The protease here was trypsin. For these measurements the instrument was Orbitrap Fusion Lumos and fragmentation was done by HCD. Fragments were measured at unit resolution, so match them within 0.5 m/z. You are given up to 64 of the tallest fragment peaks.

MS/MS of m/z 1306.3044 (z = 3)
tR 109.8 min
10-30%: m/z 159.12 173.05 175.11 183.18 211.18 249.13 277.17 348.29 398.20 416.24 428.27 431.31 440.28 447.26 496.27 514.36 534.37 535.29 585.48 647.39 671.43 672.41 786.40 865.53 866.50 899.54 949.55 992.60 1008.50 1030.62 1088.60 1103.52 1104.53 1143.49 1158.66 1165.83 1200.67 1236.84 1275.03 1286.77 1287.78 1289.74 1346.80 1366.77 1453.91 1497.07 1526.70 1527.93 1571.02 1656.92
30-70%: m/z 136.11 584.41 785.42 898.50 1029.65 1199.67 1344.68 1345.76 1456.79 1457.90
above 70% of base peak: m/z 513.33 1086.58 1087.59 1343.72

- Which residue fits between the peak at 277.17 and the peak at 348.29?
  The gap amounts to 71.12; the matching residue is alanine (A) at residue mass 71.04.

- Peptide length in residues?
  Peptide length = 35 residues.

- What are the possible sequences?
  YLATYSNTDSHISFWQMNTSLLGSIGMLNSAPQLR
Reliability: 0.99

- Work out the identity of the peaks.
  136.11 = Y immonium | 159.12 = W immonium | 175.11 = y1 | 249.13 = a2 | 277.17 = b2 | 348.29 = b3 | 416.24 = y3 | 431.31 = b4-H2O | 496.27 = y4-NH3 | 513.33 = y4 | 514.36 = y4 M+1 | 584.41 = y5 | 585.48 = y5 M+1 | 671.43 = y6 | 672.41 = y6 M+1 | 785.42 = y7 | 786.40 = y7 M+1 | 898.50 = y8 | 899.54 = y8 M+1 | 1029.65 = y9 | 1030.62 = y9 M+1 | 1086.58 = y10 | 1087.59 = y10 M+1 | 1199.67 = y11 | 1200.67 = y11 M+1 | 1286.77 = y12 | 1343.72 = y13 | 1344.68 = y13 M+1 | 1366.77 = b12 | 1456.79 = y14 | 1457.90 = y14 M+1 | 1656.92 = y16

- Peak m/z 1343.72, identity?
  The peak at m/z 1343.72 is assigned to y13, which represents the last 13 residues (GSIGMLNSAPQLR), charge 1+.

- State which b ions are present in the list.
  b2, b3 and b12.

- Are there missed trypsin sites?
  None were missed.

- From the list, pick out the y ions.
  y1, y3, y4, y5, y6, y7, y8, y9, y10, y11, y12, y13, y14 and y16.